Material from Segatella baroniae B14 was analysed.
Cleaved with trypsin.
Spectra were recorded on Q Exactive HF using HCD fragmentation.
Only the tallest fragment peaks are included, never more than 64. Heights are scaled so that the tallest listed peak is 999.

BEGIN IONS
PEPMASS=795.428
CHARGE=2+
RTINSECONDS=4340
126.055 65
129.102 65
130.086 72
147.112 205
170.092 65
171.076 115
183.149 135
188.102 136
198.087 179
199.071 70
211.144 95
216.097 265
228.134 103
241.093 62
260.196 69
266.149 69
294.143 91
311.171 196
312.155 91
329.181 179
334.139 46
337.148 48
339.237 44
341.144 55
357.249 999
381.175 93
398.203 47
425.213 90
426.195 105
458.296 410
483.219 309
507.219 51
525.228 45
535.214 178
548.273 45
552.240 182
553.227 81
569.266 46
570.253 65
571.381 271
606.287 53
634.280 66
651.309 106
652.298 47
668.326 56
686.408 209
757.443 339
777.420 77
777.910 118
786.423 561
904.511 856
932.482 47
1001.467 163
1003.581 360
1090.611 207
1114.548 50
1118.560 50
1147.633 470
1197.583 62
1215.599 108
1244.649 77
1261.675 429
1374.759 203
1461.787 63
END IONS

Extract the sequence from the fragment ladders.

The precursor's neutral mass is 1588.841 Da, given m/z 795.428 and charge 2+.

From the C-terminus, the y series, with water plus one proton (19.018) as its origin:
y1 147.112: +128.094 = K
y2 260.196: +113.084 = L/I
y3 357.249: +97.053 = P
y4 458.296: +101.047 = T
y5 571.381: +113.085 = L/I
y6 686.408: +115.027 = D
y7 757.443: +71.035 = A
y8 904.511: +147.068 = F
y9 1003.581: +99.070 = V
y10 1090.611: +87.030 = S
y11 1147.633: +57.022 = G
y12 1261.675: +114.042 = N
y13 1374.759: +113.084 = L/I
y14 1461.787: +87.028 = S
Remaining mass between the last y ion and MH+: 128.06 = Q

b series (read from the N-terminus; start 1.007, a proton):
b2 216.097: +215.090 = tentatively N + T, or Q + S, order unknown
b3 329.181: +113.084 = L/I

Match: QSLNGSVFADITPIK, calculated mass 1588.846 Da. These steps cannot tell L from I.

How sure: 0.99
Fragment ions: 129.102 [y1-H2O], 130.086 [y1-NH3], 147.112 [y1], 183.149 [internal-PI-CO], 188.102 [a2], 198.087 [b2-H2O], 199.071 [b2-NH3], 211.144 [internal-PI], 216.097 [b2], 228.134 [internal-LN], 260.196 [y2], 311.171 [b3-H2O], 312.155 [b3-NH3], 329.181 [b3], 334.139 [internal-FAD], 339.237 [y3-H2O], 357.249 [y3], 425.213 [b4-H2O], 426.195 [b4-NH3], 458.296 [y4], 483.219 [b5-NH3], 569.266 [b6-H2O], 570.253 [b6-NH3], 571.381 [y5], 686.408 [y6], 757.443 [y7], 786.423 [precursor-H2O++], 904.511 [y8], 1001.467 [b10-H2O], 1003.581 [y9], 1090.611 [y10], 1114.548 [b11-H2O], 1147.633 [y11], 1215.599 [b12-H2O], 1244.649 [y12-NH3], 1261.675 [y12], 1374.759 [y13], 1461.787 [y14]